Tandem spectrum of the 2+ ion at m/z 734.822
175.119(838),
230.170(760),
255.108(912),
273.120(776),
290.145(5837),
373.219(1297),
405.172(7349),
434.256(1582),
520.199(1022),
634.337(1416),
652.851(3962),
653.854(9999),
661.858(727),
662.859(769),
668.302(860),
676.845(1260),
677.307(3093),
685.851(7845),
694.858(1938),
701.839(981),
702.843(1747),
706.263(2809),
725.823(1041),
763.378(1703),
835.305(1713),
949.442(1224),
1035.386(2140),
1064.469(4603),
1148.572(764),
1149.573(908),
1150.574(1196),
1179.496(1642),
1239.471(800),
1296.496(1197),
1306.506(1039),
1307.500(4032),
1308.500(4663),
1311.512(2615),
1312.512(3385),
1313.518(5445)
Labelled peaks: y2-17 273.120, y2 290.145, y3 405.172, b1 434.256, y4 520.199, b3 634.337, b9^2 668.302, y6 706.263, b4 763.378, y7 835.305, b6 949.442, y9 1035.386, b7 1064.469, b8 1179.496
Matches: {"(tmtpro)-EAEEGEDDRD": "99%"}
Modified residues: a TMTpro tag on the N-terminus
Cleavages seen: 7 of 9
Neutral mass: 1467.629 Da
Termini: one end was not made by the enzyme
Order taken from the database: A2-E3, G5-E6

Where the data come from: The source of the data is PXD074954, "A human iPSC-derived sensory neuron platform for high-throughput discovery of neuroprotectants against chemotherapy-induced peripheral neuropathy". Taxonomy: Homo sapiens. SDS lysis, reduction/alkylation, methanol/chloroform precipitation, Lys-C/trypsin digestion, Fe-NTA phosphopeptide enrichment, TMTpro 18plex labelling, high-pH reversed-phase fractionation into 24 fractions, LC-MS/MS on Orbitrap Ascend. Cleaved with trypsin. MS instrument: Orbitrap Ascend | fragmentation: HCD.